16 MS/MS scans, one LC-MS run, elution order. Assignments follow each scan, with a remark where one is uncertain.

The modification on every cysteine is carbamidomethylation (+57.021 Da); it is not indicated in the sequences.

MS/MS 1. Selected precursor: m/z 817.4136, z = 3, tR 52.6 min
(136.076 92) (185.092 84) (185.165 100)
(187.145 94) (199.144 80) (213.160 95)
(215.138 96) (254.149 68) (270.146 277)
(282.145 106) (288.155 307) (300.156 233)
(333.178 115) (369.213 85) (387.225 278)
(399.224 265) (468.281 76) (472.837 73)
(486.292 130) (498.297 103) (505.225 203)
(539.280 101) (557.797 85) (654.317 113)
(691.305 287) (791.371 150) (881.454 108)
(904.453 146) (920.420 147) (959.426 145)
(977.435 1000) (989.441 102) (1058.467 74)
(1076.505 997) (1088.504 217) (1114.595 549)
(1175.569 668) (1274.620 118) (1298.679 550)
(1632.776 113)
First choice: ITTTSSVQGYNPSPILHDYAASK
Confidence: 0.90
Alternative assignments: none close
Molecular formula: C108H168N28O37 | Calculated mass: 2449.2125 Da | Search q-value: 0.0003 | Termini: one end was not made by the enzyme
What each peak is:
136.076	imm(Y)
187.145	a2
215.138	b2
270.146	y5^2
282.145	internal PSP
288.155	y3-NH3
399.224	b4-H2O
539.280	y5
557.797	y10^2
654.317	y6
791.371	y7
904.453	y8
1114.595	y10
1298.679	y12
1632.776	y15

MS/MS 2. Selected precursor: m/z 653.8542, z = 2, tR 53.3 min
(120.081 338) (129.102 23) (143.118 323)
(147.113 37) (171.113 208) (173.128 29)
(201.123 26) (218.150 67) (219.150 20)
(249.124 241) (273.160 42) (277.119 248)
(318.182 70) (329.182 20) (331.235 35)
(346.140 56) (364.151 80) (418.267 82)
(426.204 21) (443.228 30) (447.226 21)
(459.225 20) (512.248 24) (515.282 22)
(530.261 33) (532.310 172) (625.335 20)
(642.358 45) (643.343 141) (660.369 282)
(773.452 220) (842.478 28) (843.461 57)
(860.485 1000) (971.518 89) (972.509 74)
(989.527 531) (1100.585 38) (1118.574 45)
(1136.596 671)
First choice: AVFESIQNSLAK
Confidence: 0.99
Alternative assignments: none close
Molecular formula: C58H95N15O19 | Calculated mass: 1305.6929 Da | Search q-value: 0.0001 | Termini: one end was not made by the enzyme
What each peak is:
120.081	imm(F)
129.102	y1-H2O
143.118	a2
147.113	y1
171.113	b2
201.123	y2-NH3
218.150	y2
249.124	internal FE-CO
277.119	internal FE
318.182	b3
329.182	internal SIQ
331.235	y3
346.140	internal FES-H2O
364.151	internal FES
418.267	y4
443.228	internal SIQN
447.226	b4
515.282	y5-NH3
532.310	y5
642.358	y6-H2O
643.343	y6-NH3
660.369	y6
773.452	y7
842.478	y8-H2O
843.461	y8-NH3
860.485	y8
971.518	y9-H2O
972.509	y9-NH3
989.527	y9
1136.596	y10

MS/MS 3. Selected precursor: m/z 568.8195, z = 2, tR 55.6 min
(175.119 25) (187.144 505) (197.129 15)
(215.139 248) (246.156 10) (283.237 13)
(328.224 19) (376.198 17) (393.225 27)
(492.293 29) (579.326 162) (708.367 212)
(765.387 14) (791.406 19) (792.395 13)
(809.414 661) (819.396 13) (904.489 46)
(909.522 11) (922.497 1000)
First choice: TIITESVFAR
Confidence: 0.99
Alternative assignments: none close
Molecular formula: C51H85N13O16 | Calculated mass: 1135.6237 Da | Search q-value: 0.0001 | Termini: one end was not made by the enzyme
What each peak is:
175.119	y1
187.144	a2
197.129	b2-H2O
215.139	b2
246.156	y2
328.224	b3
376.198	y3-NH3
393.225	y3
492.293	y4
579.326	y5
708.367	y6
791.406	y7-H2O
792.395	y7-NH3
809.414	y7
904.489	y8-H2O
922.497	y8

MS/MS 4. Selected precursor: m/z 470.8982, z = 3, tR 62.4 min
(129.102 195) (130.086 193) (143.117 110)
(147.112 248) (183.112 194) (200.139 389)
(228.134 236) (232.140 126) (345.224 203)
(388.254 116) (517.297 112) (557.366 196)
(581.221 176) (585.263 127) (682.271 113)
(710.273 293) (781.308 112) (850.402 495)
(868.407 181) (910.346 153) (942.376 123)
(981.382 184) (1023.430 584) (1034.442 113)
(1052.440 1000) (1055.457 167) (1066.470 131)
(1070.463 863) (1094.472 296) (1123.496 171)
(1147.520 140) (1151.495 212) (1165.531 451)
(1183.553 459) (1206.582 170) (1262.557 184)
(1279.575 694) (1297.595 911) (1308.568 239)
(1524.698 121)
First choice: INISDEAIEAAVK with a calcium ion in place of two protons (+37.947 Da); the site is not settled
Confidence: 0.90
Alternative assignments: none close
What each peak is:
129.102	y1-H2O
130.086	y1-NH3
147.112	y1
200.139	a2
228.134	b2
388.254	y4
517.297	y5
682.271	a6
710.273	b6
781.308	b7
850.402	y8-H2O
868.407	y8
1023.430	b9
1066.470	a10
1070.463	y10
1094.472	b10
1165.531	y11-H2O
1183.553	y11
1279.575	y12-H2O
1297.595	y12

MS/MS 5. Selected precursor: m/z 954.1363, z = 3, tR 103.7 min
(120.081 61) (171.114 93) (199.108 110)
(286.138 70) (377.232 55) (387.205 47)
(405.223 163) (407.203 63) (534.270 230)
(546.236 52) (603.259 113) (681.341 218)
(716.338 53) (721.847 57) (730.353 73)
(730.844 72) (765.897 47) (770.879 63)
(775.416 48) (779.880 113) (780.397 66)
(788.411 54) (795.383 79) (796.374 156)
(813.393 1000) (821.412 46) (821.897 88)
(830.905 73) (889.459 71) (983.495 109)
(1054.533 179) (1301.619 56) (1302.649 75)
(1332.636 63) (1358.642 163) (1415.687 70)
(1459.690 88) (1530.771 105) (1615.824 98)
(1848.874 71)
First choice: TPSFSVNRPGEETGVTFAGIPLGHEFN
Confidence: 0.90
Alternative assignments: none close
Molecular formula: C128H190N34O41 | Calculated mass: 2859.3828 Da | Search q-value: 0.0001 | Termini: one end was not made by the enzyme
What each peak is:
120.081	imm(F)
171.114	a2
199.108	b2
286.138	b3
405.223	internal PLGH
407.203	y7^2
534.270	internal PLGHE
546.236	y4
603.259	y5
681.341	internal PLGHEF
716.338	y6
730.353	b14^2
770.879	b15-H2O^2
779.880	b15^2
780.397	y15^2
795.383	y7-H2O
796.374	y7-NH3
813.393	y7
821.412	b16-H2O^2
821.897	b16-NH3^2
889.459	b8
983.495	y9
1054.533	y10
1301.619	b12
1302.649	y12
1459.690	b14

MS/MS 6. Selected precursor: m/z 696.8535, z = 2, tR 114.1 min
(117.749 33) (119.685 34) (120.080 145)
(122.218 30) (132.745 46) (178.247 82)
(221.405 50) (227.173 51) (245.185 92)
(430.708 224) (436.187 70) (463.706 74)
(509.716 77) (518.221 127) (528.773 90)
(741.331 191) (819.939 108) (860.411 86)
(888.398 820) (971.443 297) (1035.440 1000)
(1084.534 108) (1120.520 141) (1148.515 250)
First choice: FGVHGENFM(+15.99)ILL
Confidence: 0.80
Alternative assignments: none close
What each peak is:
120.080	imm(F)
227.173	y2-H2O
245.185	y2
436.187	b8-NH3^2
518.221	b9^2
741.331	b7
888.398	b8
1035.440	b9
1120.520	a10
1148.515	b10

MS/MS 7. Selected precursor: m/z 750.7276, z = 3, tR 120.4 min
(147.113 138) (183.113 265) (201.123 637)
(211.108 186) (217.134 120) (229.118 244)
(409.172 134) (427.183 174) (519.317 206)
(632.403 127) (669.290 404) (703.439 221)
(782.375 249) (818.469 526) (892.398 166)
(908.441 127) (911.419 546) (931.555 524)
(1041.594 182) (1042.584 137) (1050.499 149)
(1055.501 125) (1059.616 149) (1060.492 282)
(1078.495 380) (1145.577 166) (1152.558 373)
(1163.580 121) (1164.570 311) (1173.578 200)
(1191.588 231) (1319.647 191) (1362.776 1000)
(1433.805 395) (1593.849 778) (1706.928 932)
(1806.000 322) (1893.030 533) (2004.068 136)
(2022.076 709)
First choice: unidentified

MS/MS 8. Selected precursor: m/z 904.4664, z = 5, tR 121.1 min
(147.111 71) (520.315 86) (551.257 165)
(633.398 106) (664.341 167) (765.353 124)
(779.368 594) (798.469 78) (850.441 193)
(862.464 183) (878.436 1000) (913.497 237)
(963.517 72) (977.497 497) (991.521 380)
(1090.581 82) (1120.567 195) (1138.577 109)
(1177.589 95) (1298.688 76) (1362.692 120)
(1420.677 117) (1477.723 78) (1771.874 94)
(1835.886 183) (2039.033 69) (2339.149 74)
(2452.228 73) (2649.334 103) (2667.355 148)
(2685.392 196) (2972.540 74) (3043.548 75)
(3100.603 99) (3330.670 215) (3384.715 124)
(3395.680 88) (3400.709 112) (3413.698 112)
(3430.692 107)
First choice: QRAYIAMTIAQDTEYILLDEPLNNLDMK(+70.04)HAVQIM(+15.99)QTLK
Confidence: 0.20
Alternative assignments: QRAYIAMTIAQDTEYILLDEPLNNLDM(+15.99)K(+70.04)HAVQIMQTLK - 0.10
These differ only in where the modification sits.
What each peak is for the first candidate:
147.111	y1
862.464	y14-H2O^2
878.436	b15^2
991.521	b17^2
1090.581	y18^2
1362.692	b12
1771.874	b30^2
2339.149	b20

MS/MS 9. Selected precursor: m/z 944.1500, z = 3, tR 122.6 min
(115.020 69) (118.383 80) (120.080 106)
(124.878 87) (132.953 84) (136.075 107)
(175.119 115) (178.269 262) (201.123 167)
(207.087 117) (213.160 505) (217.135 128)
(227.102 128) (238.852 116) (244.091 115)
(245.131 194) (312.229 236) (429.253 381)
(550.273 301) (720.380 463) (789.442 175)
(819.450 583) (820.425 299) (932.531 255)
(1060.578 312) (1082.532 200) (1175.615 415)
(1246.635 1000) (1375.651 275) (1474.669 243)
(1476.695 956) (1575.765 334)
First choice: MIIAIVQDQDSQELADQLVK(+42.01)NNFR
Confidence: 0.40
Alternative assignments: none close
What each peak is:
120.080	imm(F)
175.119	y1
213.160	internal IV
217.135	a2
244.091	internal QD
245.131	b2
429.253	b4
550.273	y4
720.380	y5
819.450	y6
932.531	y7
1060.578	y8
1175.615	y9

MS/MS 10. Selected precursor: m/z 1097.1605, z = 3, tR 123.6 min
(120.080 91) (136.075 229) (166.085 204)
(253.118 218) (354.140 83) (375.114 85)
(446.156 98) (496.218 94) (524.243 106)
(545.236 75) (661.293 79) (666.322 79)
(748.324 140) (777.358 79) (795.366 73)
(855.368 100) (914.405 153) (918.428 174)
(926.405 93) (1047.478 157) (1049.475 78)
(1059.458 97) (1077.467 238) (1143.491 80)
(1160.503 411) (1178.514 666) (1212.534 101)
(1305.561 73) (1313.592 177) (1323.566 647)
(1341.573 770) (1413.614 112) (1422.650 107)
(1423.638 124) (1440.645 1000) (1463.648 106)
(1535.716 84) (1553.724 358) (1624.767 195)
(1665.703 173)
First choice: EGYNVVDHYTYVLASDGDLMEGISHEAASF
Confidence: 0.99
Alternative assignments: none close
Molecular formula: C145H209N35O51S | Calculated mass: 3288.4557 Da | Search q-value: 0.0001 | Termini: one end was not made by the enzyme
What each peak is:
120.080	imm(F)
136.075	imm(Y)
166.085	y1
253.118	y2
354.140	internal SHE
375.114	internal SDGD
524.243	y5
545.236	b5-H2O
661.293	y6
748.324	y7
777.358	b13^2
914.405	b8
918.428	y9
1047.478	y10
1059.458	b9-H2O
1077.467	b9
1160.503	b10-H2O
1178.514	b10
1305.561	y24-H2O^2
1323.566	b11-H2O
1341.573	b11
1422.650	b12-H2O
1423.638	b12-NH3
1440.645	b12
1463.648	y14
1535.716	b13-H2O
1553.724	b13
1624.767	b14
1665.703	y16

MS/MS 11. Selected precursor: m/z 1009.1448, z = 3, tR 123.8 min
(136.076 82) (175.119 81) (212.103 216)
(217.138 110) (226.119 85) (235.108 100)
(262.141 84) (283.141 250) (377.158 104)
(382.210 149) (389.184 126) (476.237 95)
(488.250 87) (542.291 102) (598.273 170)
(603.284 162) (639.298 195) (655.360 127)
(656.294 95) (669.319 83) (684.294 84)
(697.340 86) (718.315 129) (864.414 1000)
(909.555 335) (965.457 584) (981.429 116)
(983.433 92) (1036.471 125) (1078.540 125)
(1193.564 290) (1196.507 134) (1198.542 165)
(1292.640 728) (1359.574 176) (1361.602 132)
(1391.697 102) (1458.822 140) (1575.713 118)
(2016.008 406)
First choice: MLEDLSFEAPSMPNAVVDITPQYVDDK at M+1
Confidence: 0.80
Alternative assignments: MLEDLSFEAPSMPN(+0.98)AVVDITPQYVDDK - 0.10
Either deamidation, or the instrument picked a heavier isotope.
What each peak is for the first candidate:
136.076	imm(Y)
212.103	internal PN
217.138	a2
226.119	internal PQ
235.108	internal SF
262.141	y2
283.141	internal PNA
382.210	internal PNAV
389.184	internal PQY
476.237	y4
488.250	internal PQYV
639.298	y5
864.414	y7
965.457	y8
1036.471	b9
1078.540	y9
1193.564	y10
1292.640	y11
1391.697	y12

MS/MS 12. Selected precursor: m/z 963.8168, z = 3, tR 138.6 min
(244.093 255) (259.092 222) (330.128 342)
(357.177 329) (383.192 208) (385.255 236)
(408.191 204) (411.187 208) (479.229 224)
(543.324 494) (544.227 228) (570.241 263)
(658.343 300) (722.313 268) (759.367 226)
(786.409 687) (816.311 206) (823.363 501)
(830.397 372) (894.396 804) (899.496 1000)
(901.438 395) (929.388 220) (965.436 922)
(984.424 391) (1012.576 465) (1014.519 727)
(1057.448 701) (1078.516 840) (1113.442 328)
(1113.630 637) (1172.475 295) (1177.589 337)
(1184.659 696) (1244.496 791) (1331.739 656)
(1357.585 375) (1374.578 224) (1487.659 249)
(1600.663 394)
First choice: EDGLVDW(+31.99)AQAEQLAFATILQDGTPIR
Confidence: 0.30
Alternative assignments: none close
What each peak is:
357.177	internal LQD
385.255	y3
543.324	y5
658.343	y6
786.409	y7
899.496	y8
1012.576	y9
1113.630	y10
1184.659	y11
1331.739	y12
1374.578	b12
1487.659	b13

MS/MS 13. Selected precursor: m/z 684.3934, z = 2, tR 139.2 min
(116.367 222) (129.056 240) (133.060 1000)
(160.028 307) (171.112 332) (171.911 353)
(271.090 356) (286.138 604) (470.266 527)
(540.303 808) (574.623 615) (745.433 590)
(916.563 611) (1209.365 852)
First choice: LGDLAPTLLDLLN
Confidence: 0.80
Alternative assignments: none close
What each peak is:
133.060	y1
171.112	b2
286.138	b3
470.266	b5
540.303	internal PTLLD

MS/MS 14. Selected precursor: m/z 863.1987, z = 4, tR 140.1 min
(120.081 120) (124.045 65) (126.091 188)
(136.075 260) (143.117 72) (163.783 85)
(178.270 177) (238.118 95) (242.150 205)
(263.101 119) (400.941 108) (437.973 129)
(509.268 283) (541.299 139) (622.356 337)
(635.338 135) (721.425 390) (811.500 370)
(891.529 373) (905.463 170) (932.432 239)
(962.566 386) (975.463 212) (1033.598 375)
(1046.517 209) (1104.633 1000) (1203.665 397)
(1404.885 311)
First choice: AGIEGLDEFLTGPTAIATSSEDAVAAAK(+42.01)VISGFAK
Confidence: 0.40
Alternative assignments: none close
What each peak is:
120.081	imm(F)
126.091	imm(K(ac)-NH3)
143.117	imm(K(ac))
242.150	b3
509.268	y5
541.299	b6
622.356	y6
721.425	y7
891.529	y8
932.432	b9
962.566	y9
1033.598	y10
1104.633	y11

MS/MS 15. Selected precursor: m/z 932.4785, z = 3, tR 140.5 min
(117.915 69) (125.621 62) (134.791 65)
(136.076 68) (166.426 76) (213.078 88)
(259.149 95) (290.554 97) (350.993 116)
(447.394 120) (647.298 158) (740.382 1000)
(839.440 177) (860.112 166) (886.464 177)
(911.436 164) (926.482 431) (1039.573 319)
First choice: ATSYYTLAESLGAVESLISVPALMTHA
Confidence: 0.60
Alternative assignments: none close
What each peak is:
136.076	imm(Y)
740.382	y7
839.440	y8
926.482	y9
1039.573	y10

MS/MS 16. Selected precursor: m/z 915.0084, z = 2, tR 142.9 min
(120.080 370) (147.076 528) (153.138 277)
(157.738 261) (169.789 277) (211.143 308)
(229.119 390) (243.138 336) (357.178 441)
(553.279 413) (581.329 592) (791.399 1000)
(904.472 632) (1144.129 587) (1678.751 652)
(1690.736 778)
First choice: ISSFQDILPLLEQVVQ
Confidence: 0.60
Alternative assignments: none close
What each peak is:
120.080	imm(F)
147.076	y1
229.119	y2-NH3
357.178	internal QDI
581.329	internal PLLEQ
791.399	b7
904.472	b8

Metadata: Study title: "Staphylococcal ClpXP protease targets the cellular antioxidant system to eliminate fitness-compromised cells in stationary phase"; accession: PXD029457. The sample material stems from Staphylococcus aureus. Proteolysis: trypsin. Measured on Orbitrap Fusion Lumos.